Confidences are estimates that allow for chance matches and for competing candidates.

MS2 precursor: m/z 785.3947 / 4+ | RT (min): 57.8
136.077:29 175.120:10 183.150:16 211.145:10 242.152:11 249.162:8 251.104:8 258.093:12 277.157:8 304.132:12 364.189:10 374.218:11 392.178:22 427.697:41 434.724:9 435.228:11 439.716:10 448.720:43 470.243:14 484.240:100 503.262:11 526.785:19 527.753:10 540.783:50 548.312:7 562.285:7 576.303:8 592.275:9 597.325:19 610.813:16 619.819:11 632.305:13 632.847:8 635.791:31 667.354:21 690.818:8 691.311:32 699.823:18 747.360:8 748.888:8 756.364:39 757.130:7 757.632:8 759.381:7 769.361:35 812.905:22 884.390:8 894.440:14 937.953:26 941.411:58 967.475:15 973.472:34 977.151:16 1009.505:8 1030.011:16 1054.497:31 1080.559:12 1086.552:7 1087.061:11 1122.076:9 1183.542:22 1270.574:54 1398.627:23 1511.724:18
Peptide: LPC[Carbamidomethyl]STVTHALLASYLLQSELGDHEEGAAR
Certainty: 0.99
Other candidates: nothing close
PTMs: carbamidomethylation on C3
Monoisotopic mass: 3137.5452 Da
Share of listed intensity explained: 84%
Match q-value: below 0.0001
From protein: Protein 4.1 homolog isoform X1 (LOC113494423, A0A7E5VJS5)
Position in protein: 139-167
Species: Trichoplusia ni
Fragment assignments: 136.08 (Y immonium) | 175.12 (y1) | 183.15 (a2) | 211.15 (b2) | 242.15 (LQ internal) | 249.16 (YL-CO internal) | 251.10 (SY internal) | 258.09 (PC[Carbamidomethyl] internal) | 277.16 (YL internal) | 364.19 (SYL internal) | 374.22 (y4) | 435.23 (LASY internal) | 439.72 (b8-H2O^2) | 448.72 (b8^2) | 484.24 (b9^2) | 503.26 (y5) | 527.75 (y10^2) | 540.78 (b10^2) | 592.28 (y11^2) | 597.33 (b11^2) | 632.31 (y6) | 632.85 (b12^2) | 635.79 (y12^2) | 667.35 (b13-H2O^2) | 690.82 (y13-H2O^2) | 691.31 (y13-NH3^2) | 699.82 (y13^2) | 747.36 (y14-H2O^2) | 748.89 (b14-H2O^2) | 756.36 (y14^2) | 757.13 (y28^4) | 759.38 (b7) | 769.36 (y7) | 812.91 (y15^2) | 884.39 (y8) | 894.44 (y16^2) | 937.95 (y17^2) | 941.41 (y9) | 967.48 (b9) | 973.47 (y18^2) | 1030.01 (y19^2) | 1054.50 (y10) | 1080.56 (b10) | 1086.55 (y20^2) | 1087.06 (y20^2 iso1) | 1122.08 (y21^2) | 1183.54 (y11) | 1270.57 (y12) | 1398.63 (y13) | 1511.72 (y14)

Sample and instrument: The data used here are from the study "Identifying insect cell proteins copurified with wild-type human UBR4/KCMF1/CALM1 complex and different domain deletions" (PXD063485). The sample analysed here came from Trichoplusia ni. Sample conditions: strain: High Five cells; material: purified recombinant human UBR4/KCMF1/CALM1 complex with copurified insect proteins; extract: HisTrap affinity and size-exclusion purification. Enzymatic digestion was performed using trypsin. The spectra come from Orbitrap Exploris 480, and fragmentation was by HCD.